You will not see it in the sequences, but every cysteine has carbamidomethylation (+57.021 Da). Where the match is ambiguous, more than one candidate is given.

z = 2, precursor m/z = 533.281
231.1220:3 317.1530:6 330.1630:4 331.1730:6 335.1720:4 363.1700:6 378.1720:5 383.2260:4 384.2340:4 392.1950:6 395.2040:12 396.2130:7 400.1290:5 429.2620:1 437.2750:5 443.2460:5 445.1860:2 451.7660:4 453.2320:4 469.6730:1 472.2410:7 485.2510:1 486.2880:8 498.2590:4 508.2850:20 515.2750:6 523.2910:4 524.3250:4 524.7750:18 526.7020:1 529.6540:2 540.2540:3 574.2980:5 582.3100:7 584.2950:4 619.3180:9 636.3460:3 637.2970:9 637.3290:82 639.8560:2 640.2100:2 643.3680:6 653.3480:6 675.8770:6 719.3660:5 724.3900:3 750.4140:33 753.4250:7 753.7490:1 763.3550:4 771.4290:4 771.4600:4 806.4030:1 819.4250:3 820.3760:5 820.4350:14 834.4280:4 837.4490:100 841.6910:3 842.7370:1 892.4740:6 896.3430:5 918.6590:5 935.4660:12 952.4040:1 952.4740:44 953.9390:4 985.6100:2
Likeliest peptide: IDSLEIYGR - very high, 99%
Modifications: none; Monoisotopic mass: 1064.5502 Da; Bonds covered: 7 of 8; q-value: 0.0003; Stretches of unproven order: G8-R9
Fragment assignments: y3 395.2040, y4 508.2850, y5 637.3290, y6 750.4140, y7 837.4490, y8 952.4740, b7 834.4280, y3-NH3 378.1720, y5-H2O 619.3180, y7-H2O 819.4250, b6-H2O 653.3480, precursor-NH3^2+ 524.7750

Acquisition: Organism: Nicotiana benthamiana. The protein sample was treated with trypsin for digestion.